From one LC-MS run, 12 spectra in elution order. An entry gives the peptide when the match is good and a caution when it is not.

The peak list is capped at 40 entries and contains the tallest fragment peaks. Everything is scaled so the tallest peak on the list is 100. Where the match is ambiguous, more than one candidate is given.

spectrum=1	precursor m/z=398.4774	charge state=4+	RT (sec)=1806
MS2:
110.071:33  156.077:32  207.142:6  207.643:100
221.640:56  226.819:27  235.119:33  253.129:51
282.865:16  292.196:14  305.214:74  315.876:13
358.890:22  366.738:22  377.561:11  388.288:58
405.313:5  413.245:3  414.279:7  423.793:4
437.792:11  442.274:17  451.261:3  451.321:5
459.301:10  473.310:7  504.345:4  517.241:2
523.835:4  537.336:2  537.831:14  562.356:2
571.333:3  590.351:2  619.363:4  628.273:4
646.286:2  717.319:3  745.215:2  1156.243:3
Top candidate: (tmtpro)-HK(tmtpro)AEYTPH
How sure: secure, 99%
Mods: a TMTpro tag on the N-terminus and a TMTpro tag on K2; Formula: C60[13C]14H113N15[15N]4O19; Cleavages seen: 7 of 7; Observed mass: 1589.880 Da; Termini: one end was not made by the enzyme; Residues whose order the peaks leave open: none
What each peak is: 305.214 intact tag; 221.640 b1^2; 253.129 y2; 110.071 imm(H); 235.119 y2-H2O; 156.077 y1; 358.890 b4^3; 442.274 b1; 537.831 b4^2; 292.196 b2^3; 315.876 b3^3; 437.792 b2^2; 414.279 a1; 473.310 b3^2; 504.345 int K(tmtpro)A; 619.363 b5^2; 628.273 y5-H2O; 413.245 b5^3; 717.319 y6; 646.286 y5; 517.241 y4

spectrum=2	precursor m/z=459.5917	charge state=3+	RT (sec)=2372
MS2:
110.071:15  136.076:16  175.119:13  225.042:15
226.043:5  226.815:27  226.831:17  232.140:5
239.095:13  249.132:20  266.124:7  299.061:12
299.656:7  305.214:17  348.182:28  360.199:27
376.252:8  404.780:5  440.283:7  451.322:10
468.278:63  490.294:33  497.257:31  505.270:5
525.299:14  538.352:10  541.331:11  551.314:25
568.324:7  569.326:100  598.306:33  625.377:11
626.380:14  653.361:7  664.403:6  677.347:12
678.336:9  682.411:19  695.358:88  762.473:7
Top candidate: (tmtpro)-YTIPTHQGR
How sure: secure, 99%
Mods: a TMTpro tag on the N-terminus; Formula: C55[13C]7H98N16[15N]2O17; Cleavages seen: 8 of 8; Observed mass: 1375.753 Da; Termini: one end was not made by the enzyme; Residues whose order the peaks leave open: none
What each peak is: 569.326 b2; 695.358 y6; 468.278 b1; 598.306 y5; 497.257 y4; 348.182 y6^2; 360.199 y3; 551.314 b2-H2O; 249.132 y4^2; 682.411 b3; 305.214 intact tag; 136.076 imm(Y); 110.071 imm(H); 175.119 y1; 677.347 y6-H2O; 541.331 a2; 678.336 y6-NH3; 440.283 a1; 299.656 y5^2; 266.124 int HQ; 664.403 b3-H2O; 232.140 y2

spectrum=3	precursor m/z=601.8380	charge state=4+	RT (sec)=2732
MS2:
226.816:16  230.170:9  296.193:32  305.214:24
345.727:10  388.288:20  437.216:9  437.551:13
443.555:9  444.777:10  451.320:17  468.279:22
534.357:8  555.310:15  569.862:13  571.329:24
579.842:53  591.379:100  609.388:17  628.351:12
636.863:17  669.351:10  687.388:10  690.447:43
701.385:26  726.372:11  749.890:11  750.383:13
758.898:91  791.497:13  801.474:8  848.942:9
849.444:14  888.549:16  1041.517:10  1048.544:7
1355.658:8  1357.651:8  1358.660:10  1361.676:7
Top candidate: (tmtpro)-YSNGK(tmtpro)NEDPTVGT(-h2o)K(tmtpro)
How sure: probable, 90%
Mods: a TMTpro tag on the N-terminus, a TMTpro tag on K5, dehydration on T13 and a TMTpro tag on K14; Formula: C87[13C]21H173N21[15N]6O33; Cleavages seen: 13 of 13; Protein's organism: Bdellovibrio bacteriovorus; Observed mass: 2403.323 Da; Residues whose order the peaks leave open: none
What each peak is: 591.379 y3; 758.898 b8^2; 579.842 b5^2; 690.447 y4; 296.193 y3^2; 701.385 b7^2; 571.329 b5-NH3^2; 305.214 intact tag; 468.279 b1; 636.863 b6^2; 451.320 y1; 888.549 y6; 555.310 b2; 849.444 b10-H2O^2+i; 791.497 y5; 750.383 b8-NH3^2; 628.351 b6-NH3^2; 749.890 b8-H2O^2; 726.372 b4; 669.351 b3; 444.777 y6^2; 345.727 y4^2; 848.942 b10-H2O^2; 534.357 y2

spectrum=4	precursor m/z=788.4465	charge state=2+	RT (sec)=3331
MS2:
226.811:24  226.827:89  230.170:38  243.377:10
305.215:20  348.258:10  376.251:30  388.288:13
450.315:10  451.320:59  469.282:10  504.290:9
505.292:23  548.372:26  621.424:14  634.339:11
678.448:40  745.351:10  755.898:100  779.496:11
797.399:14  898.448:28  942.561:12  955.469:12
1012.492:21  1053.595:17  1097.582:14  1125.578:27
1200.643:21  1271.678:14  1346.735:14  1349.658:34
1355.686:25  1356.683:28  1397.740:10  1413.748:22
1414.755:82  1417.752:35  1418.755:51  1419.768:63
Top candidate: (tmtpro)-AET(fo)YTGGLK(tmtpro)
How sure: probable, 90%
Mods: a TMTpro tag on the N-terminus, formylation on T3 and a TMTpro tag on K9; Formula: C58[13C]14H116N12[15N]4O22; Cleavages seen: 8 of 8; Observed mass: 1574.878 Da; Residues whose order the peaks leave open: none
What each peak is: 451.320 y1; 678.448 y4; 376.251 b1; 898.448 b5; 1125.578 b8; 505.292 b2; 1012.492 b7; 1200.643 y8; 305.215 intact tag; 1053.595 y7-H2O; 621.424 y3; 797.399 b4; 1097.582 a8; 942.561 y6; 955.469 b6; 634.339 b3; 779.496 y5; 348.258 a1

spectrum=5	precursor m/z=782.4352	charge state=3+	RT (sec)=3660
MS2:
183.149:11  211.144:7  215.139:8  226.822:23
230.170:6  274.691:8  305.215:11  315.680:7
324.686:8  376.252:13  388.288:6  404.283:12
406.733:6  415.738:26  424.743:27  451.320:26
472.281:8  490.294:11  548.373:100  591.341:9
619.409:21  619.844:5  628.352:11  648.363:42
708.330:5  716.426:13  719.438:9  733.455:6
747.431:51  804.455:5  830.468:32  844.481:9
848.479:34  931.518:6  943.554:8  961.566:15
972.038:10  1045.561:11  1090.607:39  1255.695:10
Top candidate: (tmtpro)-ANTGVTLEPINSQ(-nh3)NAPK(tmtpro)
How sure: uncertain, 40%
Could also be: (tmtpro)-ANTGVTLEPINSQN(-nh3)APK(tmtpro) [outside chance, 25%]; (tmtpro)-ANTGVTLEPIN(-nh3)SQNAPK(tmtpro) [outside chance, 5%]
Observed mass: 2344.284 Da
What each peak is (top candidate): 548.373 y2; 747.431 b5; 648.363 b4; 1090.607 b8; 848.479 b6; 830.468 b6-H2O; 451.320 y1; 619.409 y3; 961.566 b7; 716.426 y4-NH3; 376.252 b1; 628.352 y9^2; 1045.561 y7; 183.149 int PI-CO; 490.294 b2; 305.215 intact tag; 1255.695 y9; 719.438 a5; 844.481 y5; 591.341 b3; 943.554 b7-H2O; 472.281 b2-H2O; 274.691 y2^2; 215.139 int TL; 211.144 int PI; 931.518 y6; 733.455 y4; 619.844 y9-NH3^2

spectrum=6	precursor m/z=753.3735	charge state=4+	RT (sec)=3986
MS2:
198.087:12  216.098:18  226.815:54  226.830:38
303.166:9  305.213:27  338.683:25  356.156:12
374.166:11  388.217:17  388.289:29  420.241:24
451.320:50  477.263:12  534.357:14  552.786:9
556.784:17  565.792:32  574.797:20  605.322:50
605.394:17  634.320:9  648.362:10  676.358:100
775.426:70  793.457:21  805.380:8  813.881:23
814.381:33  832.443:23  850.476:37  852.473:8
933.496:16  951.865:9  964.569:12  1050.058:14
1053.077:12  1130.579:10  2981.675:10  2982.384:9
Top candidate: (tmtpro)-N(deam)GQAVGTNTIGSSEAC(cam)MLGGM(ox)AMK(tmtpro)
How sure: outside chance, 35%
Could also be: (tmtpro)-N(deam)GQAVGTNTIGSSEAC(cam)MLGGMAM(ox)K(tmtpro) [outside chance, 35%]; (tmtpro)-N(deam)GQAVGTNTIGSSEAC(cam)M(ox)LGGMAMK(tmtpro) [outside chance, 15%]
Observed mass: 3009.465 Da
What each peak is (top candidate): 676.358 b4; 775.426 b5; 451.320 y1; 605.322 b3; 850.476 y6-CH4SO; 305.213 intact tag; 420.241 b1; 832.443 b6; 793.457 y5-CH4SO; 933.496 b7; 477.263 b2; 374.166 int GTNT; 648.362 a4; 1130.579 b9-H2O

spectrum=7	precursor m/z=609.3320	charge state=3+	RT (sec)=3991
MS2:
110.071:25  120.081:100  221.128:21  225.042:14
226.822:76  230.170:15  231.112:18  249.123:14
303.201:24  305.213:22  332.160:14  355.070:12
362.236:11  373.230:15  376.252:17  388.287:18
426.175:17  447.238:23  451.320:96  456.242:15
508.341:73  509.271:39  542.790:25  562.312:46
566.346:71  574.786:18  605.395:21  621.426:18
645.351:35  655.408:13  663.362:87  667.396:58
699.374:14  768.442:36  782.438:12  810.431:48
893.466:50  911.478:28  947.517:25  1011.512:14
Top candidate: (tmtpro)-AGQ(deam)TFTFTTDK(tmtpro)
How sure: secure, 98%
Mods: a TMTpro tag on the N-terminus, deamidation on Q3 and a TMTpro tag on K11; Formula: C70[13C]14H130N14[15N]4O26; Cleavages seen: 9 of 10; Observed mass: 1824.974 Da; Residues whose order the peaks leave open: G2-Q3
What each peak is: 120.081 imm(F); 451.320 y1; 663.362 b4; 566.346 y2; 667.396 y3; 893.466 b6-H2O; 810.431 b5; 562.312 b3; 768.442 y4; 645.351 b4-H2O; 911.478 b6; 305.213 intact tag; 221.128 int TF-CO; 231.112 int TF-H2O; 376.252 b1; 249.123 int TF; 782.438 a5

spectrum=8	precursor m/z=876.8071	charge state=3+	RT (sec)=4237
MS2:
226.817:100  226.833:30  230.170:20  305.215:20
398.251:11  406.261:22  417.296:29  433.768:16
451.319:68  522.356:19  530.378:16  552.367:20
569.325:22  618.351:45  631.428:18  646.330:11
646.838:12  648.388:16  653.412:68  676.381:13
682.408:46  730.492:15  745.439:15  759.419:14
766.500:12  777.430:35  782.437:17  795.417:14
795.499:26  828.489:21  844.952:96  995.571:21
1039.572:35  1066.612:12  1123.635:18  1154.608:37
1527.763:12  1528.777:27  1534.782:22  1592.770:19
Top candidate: (tmtpro)-TYIIAEAGVNHN(deam)GSLEMAK(tmtpro) as its M+1 isotope
How sure: probable, 90%
Mods: a TMTpro tag on the N-terminus, deamidation on N12 and a TMTpro tag on K19; Formula: C103[13C]14H189N25[15N]4O36S; Cleavages seen: 13 of 18; Protein's organism: Bdellovibrio bacteriovorus; Observed mass: 2627.399 Da (M+1 peak); Residues whose order the peaks leave open: A5-E6, V9-N10, G13-L15, E16-M17
What each peak is: 451.319 y1; 682.408 b3; 1154.608 y8; 1039.572 y7; 795.499 b4; 569.325 b2; 406.261 b1; 995.571 b6; 305.215 intact tag; 522.356 y2; 1123.635 b8; 782.437 y4; 1066.612 b7; 646.330 y9^2

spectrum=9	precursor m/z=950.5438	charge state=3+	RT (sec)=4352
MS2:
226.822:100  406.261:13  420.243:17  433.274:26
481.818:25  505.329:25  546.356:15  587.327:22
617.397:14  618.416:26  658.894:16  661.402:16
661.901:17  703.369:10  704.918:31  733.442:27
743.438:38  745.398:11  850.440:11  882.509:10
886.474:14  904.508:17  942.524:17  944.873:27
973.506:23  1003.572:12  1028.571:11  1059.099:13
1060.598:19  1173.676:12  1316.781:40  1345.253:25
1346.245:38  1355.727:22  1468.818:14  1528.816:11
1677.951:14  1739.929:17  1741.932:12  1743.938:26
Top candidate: (tmtpro)-TVLN(deam)GNVGIGTTTPAADLEIK(tmtpro)R
How sure: probable, 90%
Mods: a TMTpro tag on the N-terminus, deamidation on N4 and a TMTpro tag on K21; Formula: C112[13C]14H215N29[15N]4O40; Cleavages seen: 10 of 21; Protein's organism: Bdellovibrio bacteriovorus; Observed mass: 2848.610 Da; Residues whose order the peaks leave open: G5-N6, G10-T13, P14-D17, L18-R22
What each peak is: 1316.781 y9; 944.873 precursor-NH3^3; 733.442 b4; 618.416 b3; 505.329 b2; 481.818 y5^2; 1060.598 b8; 904.508 b6; 658.894 y9^2; 406.261 b1; 1059.099 y18^2; 1003.572 b7; 1173.676 b9

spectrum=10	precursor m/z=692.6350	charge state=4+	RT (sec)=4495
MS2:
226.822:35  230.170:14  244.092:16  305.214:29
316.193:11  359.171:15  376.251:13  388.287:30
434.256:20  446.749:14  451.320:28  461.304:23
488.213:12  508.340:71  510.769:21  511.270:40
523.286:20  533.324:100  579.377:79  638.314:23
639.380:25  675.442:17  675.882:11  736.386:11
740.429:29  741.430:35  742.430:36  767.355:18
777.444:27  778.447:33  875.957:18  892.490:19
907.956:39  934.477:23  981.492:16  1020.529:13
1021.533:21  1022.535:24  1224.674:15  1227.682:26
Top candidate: (tmtpro)-AM(ox)DEQGK(tmtpro)SLDDFLIK(tmtpro)Q as its M+1 isotope
How sure: secure, 99%
Mods: a TMTpro tag on the N-terminus, oxidation on M2, a TMTpro tag on K7 and a TMTpro tag on K15; Formula: C103[13C]21H203N23[15N]6O38S; Cleavages seen: 8 of 15; Observed mass: 2766.511 Da (M+1 peak); Residues whose order the peaks leave open: Q5-S8, L9-D11, K15-Q16
What each peak is: 579.377 y2; 907.956 b11^2; 305.214 intact tag; 639.380 y8-H2O^2; 638.314 b3; 523.286 b2; 767.355 b4; 675.442 y3-NH3; 981.492 b12^2; 376.251 b1; 736.386 b8^2

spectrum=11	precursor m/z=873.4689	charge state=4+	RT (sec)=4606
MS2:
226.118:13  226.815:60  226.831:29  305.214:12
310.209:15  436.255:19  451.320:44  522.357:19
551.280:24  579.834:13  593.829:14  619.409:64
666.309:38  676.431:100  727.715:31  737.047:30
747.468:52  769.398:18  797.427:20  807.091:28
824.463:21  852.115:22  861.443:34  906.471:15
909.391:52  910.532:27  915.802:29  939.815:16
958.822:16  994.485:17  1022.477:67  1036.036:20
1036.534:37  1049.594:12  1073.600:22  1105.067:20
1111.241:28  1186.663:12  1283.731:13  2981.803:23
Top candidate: (tmtpro)-MDN(deam)GEGLPQYIK(tmtpro)DHPIYYAGPAK(tmtpro)
How sure: secure, 99%
Mods: a TMTpro tag on the N-terminus, deamidation on N3, a TMTpro tag on K12 and a TMTpro tag on K23; Formula: C141[13C]21H247N31[15N]6O45S; Cleavages seen: 14 of 22; Observed mass: 3489.846 Da; Residues whose order the peaks leave open: G4-G6, P8-D13, P15-I16
What each peak is: 676.431 y4; 1022.477 b7; 619.409 y3; 909.391 b6; 747.468 y5; 451.320 y1; 666.309 b3; 1036.534 b13^2+i; 910.532 y6; 551.280 b2; 1073.600 y7; 1036.036 b13^2; 436.255 b1; 522.357 y2; 994.485 a7; 310.209 y3^2; 1283.731 y9; 226.118 int PQ; 305.214 intact tag; 1049.594 int PQYIK(tmtpro)D

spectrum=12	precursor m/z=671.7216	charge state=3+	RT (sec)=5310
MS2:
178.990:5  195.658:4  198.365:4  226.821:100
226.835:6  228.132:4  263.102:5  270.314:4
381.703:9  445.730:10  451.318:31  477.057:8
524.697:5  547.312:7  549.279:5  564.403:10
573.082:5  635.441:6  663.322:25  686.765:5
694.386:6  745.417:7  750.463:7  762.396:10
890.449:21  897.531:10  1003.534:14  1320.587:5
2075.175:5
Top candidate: (tmtpro)-EN(deam)NVQIIFDALK(tmtpro)
How sure: probable, 95%
Mods: a TMTpro tag on the N-terminus, deamidation on N2 and a TMTpro tag on K12; Formula: C79[13C]14H151N17[15N]4O27; Cleavages seen: 10 of 11; Protein's organism: Bdellovibrio bacteriovorus; Observed mass: 2012.143 Da; Residues whose order the peaks leave open: E1-N2
What each peak is: 451.318 y1; 663.322 b3; 890.449 b5; 1003.534 b6; 897.531 y5; 762.396 b4; 564.403 y2; 750.463 y4; 635.441 y3; 549.279 b2; 263.102 int FD; 228.132 int VQ

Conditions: Protein digestion was performed with trypsin. Instrument = Orbitrap Fusion Lumos.